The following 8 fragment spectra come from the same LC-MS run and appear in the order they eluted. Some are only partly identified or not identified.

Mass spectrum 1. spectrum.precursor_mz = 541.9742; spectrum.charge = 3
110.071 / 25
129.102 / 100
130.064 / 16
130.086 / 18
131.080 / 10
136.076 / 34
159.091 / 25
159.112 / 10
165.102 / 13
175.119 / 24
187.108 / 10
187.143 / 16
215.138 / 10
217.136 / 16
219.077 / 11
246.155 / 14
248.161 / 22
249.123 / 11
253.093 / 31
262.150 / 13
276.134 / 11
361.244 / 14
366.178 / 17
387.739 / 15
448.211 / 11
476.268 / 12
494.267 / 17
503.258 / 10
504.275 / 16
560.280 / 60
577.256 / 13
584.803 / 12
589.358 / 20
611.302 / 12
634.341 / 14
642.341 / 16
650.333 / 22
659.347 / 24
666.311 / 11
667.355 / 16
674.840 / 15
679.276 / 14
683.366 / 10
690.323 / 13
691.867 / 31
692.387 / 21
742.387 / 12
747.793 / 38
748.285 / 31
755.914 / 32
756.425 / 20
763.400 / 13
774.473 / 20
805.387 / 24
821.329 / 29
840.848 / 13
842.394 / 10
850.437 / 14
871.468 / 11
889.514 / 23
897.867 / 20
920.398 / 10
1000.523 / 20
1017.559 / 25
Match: IKDHIQN(+0.98)GKLDLTK
Assignment confidence: leaning
Competing matches: IKDHLQN(+0.98)GKLDLTK - doubtful
I/L variants: identical fragment masses.
Observed mass: 1622.901 Da
Peak identities for the leading candidate: y(1)-H2O+ = 129.10, y(13)++ = 755.91, y(12)++ = 691.87, y(9)+ = 1017.56, Imm-H = 110.07, y(2)+ = 248.16, y(7)+ = 774.47, y(5)+ = 589.36, y(9)-NH3+ = 1000.52, y(1)-NH3+ = 130.09, b(4)+ = 494.27, internal DHI = 366.18, y(13)+++ = 504.28, y(7)++ = 387.74, b(7)+ = 850.44, y(3)+ = 361.24, y(4)+ = 476.27

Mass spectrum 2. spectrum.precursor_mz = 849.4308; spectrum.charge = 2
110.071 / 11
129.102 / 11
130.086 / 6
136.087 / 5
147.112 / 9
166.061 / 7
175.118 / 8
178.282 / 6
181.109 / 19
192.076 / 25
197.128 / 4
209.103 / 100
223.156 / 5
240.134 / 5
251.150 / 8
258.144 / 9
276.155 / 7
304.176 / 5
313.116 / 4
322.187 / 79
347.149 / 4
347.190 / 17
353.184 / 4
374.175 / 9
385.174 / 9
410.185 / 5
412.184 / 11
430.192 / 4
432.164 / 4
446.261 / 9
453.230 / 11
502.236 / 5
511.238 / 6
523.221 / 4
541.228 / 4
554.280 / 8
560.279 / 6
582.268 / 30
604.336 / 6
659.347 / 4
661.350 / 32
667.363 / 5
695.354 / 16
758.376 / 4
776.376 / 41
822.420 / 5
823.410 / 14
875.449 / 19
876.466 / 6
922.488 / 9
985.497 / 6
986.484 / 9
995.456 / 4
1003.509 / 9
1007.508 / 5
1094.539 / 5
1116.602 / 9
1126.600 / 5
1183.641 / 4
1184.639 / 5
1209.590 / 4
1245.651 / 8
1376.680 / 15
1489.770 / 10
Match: AHLMEIQVN(+0.98)GGTVAEK
Assignment confidence: confident
Modifications: deamidation on N9 | Precursor mass error: +1.0 ppm | Share of listed intensity explained: 76% | Bonds covered: 13 of 15 | Protein match: Large ribosomal subunit protein uL3 (Rpl3, P27659) | Observed mass: 1696.847 Da | Residues whose order the peaks leave open: A1-H2, G11-T12
Peak identities: b(2)+ = 209.10, b(3)+ = 322.19, y(8)+ = 776.38, y(7)+ = 661.35, b(5)+ = 582.27, a(2)+ = 181.11, y(9)+ = 875.45, y(3)+ = 347.19, b(6)+ = 695.35, y(13)+ = 1376.68, b(7)+ = 823.41, Imm-H = 110.07, b(4)+ = 453.23, y(1)-H2O+ = 129.10, y(14)+ = 1489.77, y(1)+ = 147.11, y(11)+ = 1116.60, y(10)+ = 1003.51, y(10)-NH3+ = 986.48, internal LME = 374.18, y(4)+ = 446.26, y(2)-H2O+ = 258.14, b(8)+ = 922.49, y(12)+ = 1245.65, internal HL = 251.15, y(2)+ = 276.16, y(1)-NH3+ = 130.09, y(6)+ = 604.34, y(10)-H2O+ = 985.50, b(3)-H2O+ = 304.18, b(10)+ = 1094.54, internal MEIQ = 502.24, internal HL-CO = 223.16, a(6)+ = 667.36, y(8)-H2O+ = 758.38

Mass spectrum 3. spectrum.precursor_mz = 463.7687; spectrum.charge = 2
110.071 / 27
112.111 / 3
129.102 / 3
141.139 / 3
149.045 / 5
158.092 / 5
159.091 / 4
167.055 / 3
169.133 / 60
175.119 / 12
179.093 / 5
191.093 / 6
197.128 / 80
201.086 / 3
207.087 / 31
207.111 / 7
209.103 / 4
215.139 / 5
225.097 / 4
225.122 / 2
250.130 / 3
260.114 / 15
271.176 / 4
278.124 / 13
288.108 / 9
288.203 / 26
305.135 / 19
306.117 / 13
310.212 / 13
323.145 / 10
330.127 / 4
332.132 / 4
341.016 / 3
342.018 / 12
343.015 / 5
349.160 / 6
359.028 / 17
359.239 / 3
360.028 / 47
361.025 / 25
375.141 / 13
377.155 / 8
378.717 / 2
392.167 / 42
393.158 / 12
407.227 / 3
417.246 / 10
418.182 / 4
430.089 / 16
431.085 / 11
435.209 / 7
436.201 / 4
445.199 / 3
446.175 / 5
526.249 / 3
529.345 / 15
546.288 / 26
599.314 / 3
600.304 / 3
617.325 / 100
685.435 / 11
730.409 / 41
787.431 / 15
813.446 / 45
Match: (+26.02)-IGLAEEIR
Assignment confidence: leaning
Observed mass: 925.523 Da
Peak identities: y(5)+ = 617.33, b(2)+ = 197.13, a(2)+ = 169.13, y(6)+ = 730.41, y(4)+ = 546.29, y(2)+ = 288.20, y(7)+ = 787.43, b(3)+ = 310.21, y(1)+ = 175.12, y(3)+ = 417.25, y(1)-NH3+ = 158.09, internal AEE = 330.13, y(2)-NH3+ = 271.18, a(1)+ = 112.11, internal AE = 201.09, y(5)-NH3+ = 600.30, y(5)-H2O+ = 599.31

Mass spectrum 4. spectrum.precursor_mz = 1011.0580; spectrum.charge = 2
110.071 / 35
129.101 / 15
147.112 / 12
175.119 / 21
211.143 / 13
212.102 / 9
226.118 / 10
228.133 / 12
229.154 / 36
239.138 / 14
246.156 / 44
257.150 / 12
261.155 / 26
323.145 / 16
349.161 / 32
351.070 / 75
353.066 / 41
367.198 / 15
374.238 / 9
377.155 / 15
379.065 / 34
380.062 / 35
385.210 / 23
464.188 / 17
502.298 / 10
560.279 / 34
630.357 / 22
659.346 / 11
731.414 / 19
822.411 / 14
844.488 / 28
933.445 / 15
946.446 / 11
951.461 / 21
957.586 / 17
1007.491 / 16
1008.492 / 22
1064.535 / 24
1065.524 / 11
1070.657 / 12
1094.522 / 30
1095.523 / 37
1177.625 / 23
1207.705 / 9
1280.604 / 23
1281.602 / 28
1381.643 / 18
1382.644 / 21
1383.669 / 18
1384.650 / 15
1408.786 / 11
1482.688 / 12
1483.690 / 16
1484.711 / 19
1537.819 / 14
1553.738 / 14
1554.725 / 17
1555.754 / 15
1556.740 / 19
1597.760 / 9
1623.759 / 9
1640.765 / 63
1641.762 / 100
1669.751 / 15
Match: (+42.01)-TIQVENSHLILTGAGALNK
Assignment confidence: fairly confident
Modifications: acetylation on the N-terminus | Precursor mass error: +3.0 ppm | Share of listed intensity explained: 30% | Bonds covered: 14 of 18 | Protein match: Acetyl-CoA carboxylase 1 (Acaca, Q5SWU9) | Observed mass: 2020.101 Da | Residues whose order the peaks leave open: T1-I2, N6-S7, G13-A14, G15-A16
Peak identities: a(2)+ = 229.15, Imm-H = 110.07, y(9)+ = 844.49, y(2)+ = 261.16, b(9)+ = 1064.54, b(3)+ = 385.21, b(10)+ = 1177.63, y(7)+ = 630.36, b(8)+ = 951.46, y(8)+ = 731.41, y(10)+ = 957.59, b(8)-H2O+ = 933.45, b(3)-H2O+ = 367.20, y(1)-H2O+ = 129.10, b(2)-H2O+ = 239.14, y(15)+ = 1537.82, y(11)+ = 1070.66, b(2)+ = 257.15, y(1)+ = 147.11, y(14)+ = 1408.79, y(5)+ = 502.30, y(12)+ = 1207.71, y(3)+ = 374.24

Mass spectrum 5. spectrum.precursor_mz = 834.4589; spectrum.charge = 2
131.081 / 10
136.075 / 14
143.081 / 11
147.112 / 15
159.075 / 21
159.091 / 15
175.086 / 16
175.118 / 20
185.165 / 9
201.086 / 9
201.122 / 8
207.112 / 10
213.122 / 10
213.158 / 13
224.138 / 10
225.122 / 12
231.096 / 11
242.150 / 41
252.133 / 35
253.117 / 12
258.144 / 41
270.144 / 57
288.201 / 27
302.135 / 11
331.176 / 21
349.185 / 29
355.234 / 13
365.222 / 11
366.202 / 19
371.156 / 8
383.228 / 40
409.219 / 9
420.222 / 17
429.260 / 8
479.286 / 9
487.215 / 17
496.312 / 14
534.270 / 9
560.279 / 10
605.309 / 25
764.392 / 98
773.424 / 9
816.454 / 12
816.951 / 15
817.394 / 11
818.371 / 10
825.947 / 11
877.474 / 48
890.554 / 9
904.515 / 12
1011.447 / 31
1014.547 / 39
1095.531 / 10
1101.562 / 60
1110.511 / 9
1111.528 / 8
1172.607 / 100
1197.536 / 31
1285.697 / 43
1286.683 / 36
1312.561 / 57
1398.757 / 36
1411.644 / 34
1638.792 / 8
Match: not identified
Observed mass: 1666.903 Da

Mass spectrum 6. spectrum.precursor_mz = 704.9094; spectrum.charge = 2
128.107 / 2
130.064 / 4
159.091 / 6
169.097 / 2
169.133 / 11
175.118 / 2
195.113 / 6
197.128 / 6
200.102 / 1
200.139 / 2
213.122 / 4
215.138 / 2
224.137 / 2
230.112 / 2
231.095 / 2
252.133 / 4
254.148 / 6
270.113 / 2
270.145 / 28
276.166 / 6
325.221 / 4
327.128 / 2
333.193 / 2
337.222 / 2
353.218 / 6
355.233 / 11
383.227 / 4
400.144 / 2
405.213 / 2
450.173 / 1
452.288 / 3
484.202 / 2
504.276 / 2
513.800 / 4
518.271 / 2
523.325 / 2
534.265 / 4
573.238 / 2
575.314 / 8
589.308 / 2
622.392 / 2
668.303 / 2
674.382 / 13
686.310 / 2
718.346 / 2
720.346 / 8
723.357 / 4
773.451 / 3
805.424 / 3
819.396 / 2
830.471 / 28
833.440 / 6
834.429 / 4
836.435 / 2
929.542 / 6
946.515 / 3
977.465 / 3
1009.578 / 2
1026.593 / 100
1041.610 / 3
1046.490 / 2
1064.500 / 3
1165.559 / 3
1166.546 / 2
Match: (+42.01)-LGGIPVGVVAVETR
Assignment confidence: fairly confident
Modifications: acetylation on the N-terminus | Precursor mass error: -3.1 ppm | Share of listed intensity explained: 72% | Bonds covered: 12 of 13 | Protein match: Acetyl-CoA carboxylase 1 (Acaca, Q5SWU9) | Observed mass: 1407.804 Da | Residues whose order the peaks leave open: L1-G2
Peak identities: y(10)+ = 1026.59, b(3)+ = 270.15, y(8)+ = 830.47, y(6)+ = 674.38, internal PV-CO = 169.13, a(4)+ = 355.23, y(5)+ = 575.31, internal PVG = 254.15, internal PVGV = 353.22, y(9)+ = 929.54, internal PV = 197.13, y(2)+ = 276.17, b(2)-H2O+ = 195.11, b(3)-H2O+ = 252.13, b(2)+ = 213.12, y(10)++ = 513.80, b(4)+ = 383.23, internal PVGVV = 452.29, y(7)+ = 773.45, y(4)+ = 504.28, y(1)+ = 175.12, a(1)+ = 128.11, internal PVGVVA = 523.33, internal ET = 231.10, y(3)+ = 405.21

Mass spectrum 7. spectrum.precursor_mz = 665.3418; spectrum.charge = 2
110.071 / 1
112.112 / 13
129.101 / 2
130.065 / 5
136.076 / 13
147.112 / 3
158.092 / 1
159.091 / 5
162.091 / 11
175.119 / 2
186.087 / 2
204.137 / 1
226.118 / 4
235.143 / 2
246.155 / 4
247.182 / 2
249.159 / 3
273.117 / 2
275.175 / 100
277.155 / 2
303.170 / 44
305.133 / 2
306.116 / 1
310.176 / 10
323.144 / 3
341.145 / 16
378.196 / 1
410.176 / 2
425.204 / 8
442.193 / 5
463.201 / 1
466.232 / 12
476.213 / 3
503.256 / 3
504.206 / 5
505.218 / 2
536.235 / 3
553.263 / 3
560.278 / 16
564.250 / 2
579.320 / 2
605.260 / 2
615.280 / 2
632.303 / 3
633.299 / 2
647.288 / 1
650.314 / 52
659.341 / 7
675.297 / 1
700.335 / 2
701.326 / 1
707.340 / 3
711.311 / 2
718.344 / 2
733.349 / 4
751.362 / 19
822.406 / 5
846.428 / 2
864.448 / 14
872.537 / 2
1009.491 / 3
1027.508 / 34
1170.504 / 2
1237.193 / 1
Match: (+26.02)-YLYLTPQDYK
Assignment confidence: fairly confident
Modifications: an acetaldehyde adduct on the N-terminus | Precursor mass error: +2.9 ppm | Share of listed intensity explained: 78% | Bonds covered: 8 of 9 | Protein match: Acetyl-CoA carboxylase 1 (Acaca, Q5SWU9) | Observed mass: 1328.669 Da | Residues whose order the peaks leave open: Y1-L2
Peak identities: a(2)+ = 275.18, y(5)+ = 650.31, b(2)+ = 303.17, y(8)+ = 1027.51, y(6)+ = 751.36, internal PQD = 341.15, y(7)+ = 864.45, Imm-Y = 136.08, b(3)+ = 466.23, a(1)+ = 162.09, y(2)+ = 310.18, y(3)+ = 425.20, internal PQDY = 504.21, internal TPQD = 442.19, y(6)-H2O+ = 733.35, internal PQ = 226.12, y(4)+ = 553.26, y(5)-H2O+ = 632.30, y(8)-H2O+ = 1009.49, y(4)-NH3+ = 536.24, y(1)+ = 147.11, internal LY-CO = 249.16, y(7)-H2O+ = 846.43, y(1)-H2O+ = 129.10, internal LY = 277.16, b(4)+ = 579.32

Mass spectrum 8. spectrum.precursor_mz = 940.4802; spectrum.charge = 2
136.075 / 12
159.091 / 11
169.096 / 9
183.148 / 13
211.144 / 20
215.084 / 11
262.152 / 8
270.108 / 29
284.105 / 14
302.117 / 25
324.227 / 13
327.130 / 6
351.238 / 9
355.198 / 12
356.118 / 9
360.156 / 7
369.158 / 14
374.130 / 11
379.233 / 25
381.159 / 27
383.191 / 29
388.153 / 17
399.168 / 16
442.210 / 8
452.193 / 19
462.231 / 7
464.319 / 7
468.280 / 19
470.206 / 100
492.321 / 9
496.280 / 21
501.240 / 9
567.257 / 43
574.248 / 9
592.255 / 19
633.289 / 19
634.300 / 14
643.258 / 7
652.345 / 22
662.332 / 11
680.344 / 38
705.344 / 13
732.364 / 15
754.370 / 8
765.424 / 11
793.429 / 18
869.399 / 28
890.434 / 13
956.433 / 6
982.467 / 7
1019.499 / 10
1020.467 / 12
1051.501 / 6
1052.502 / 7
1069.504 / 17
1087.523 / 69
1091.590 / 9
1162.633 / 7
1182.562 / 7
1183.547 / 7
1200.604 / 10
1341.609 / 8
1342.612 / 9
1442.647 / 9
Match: (+26.02)-MGSPAPLLPGDLLGGGSDSI
Assignment confidence: tentative
Observed mass: 1878.946 Da
Peak identities: b(5)+ = 470.21, y(12)+ = 1087.52, b(6)+ = 567.26, b(7)+ = 680.34, internal LPGD = 383.19, internal PGD = 270.11, b(4)-H2O+ = 381.16, b(3)+ = 302.12, internal PAPL = 379.23, a(7)+ = 652.35, internal PL = 211.14, b(5)-H2O+ = 452.19, y(7)+ = 592.26, b(8)+ = 793.43, y(12)-H2O+ = 1069.50, b(4)+ = 399.17, b(3)-H2O+ = 284.11, internal PLL = 324.23, y(8)+ = 705.34, internal PL-CO = 183.15, b(2)+ = 215.08, b(7)-H2O+ = 662.33, y(13)+ = 1200.60, y(7)-H2O+ = 574.25, internal PA = 169.10, a(5)+ = 442.21

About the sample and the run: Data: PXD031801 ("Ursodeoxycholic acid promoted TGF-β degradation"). The sample was sourced from Mus musculus. Immunoprecipitates run into SDS-PAGE separation gel, excised, in-gel trypsin digestion; nano reverse-phase C18 capillary LC (acetonitrile/formic acid gradient), ESI, Orbitrap Fusion Lumos / Q Exactive tandem MS. Sample conditions: strain: HEK293T; material: immunoprecipitate from cells. The proteins had been digested by trypsin. Mass spectrometer: Orbitrap Fusion Lumos. Fragmentation method: HCD.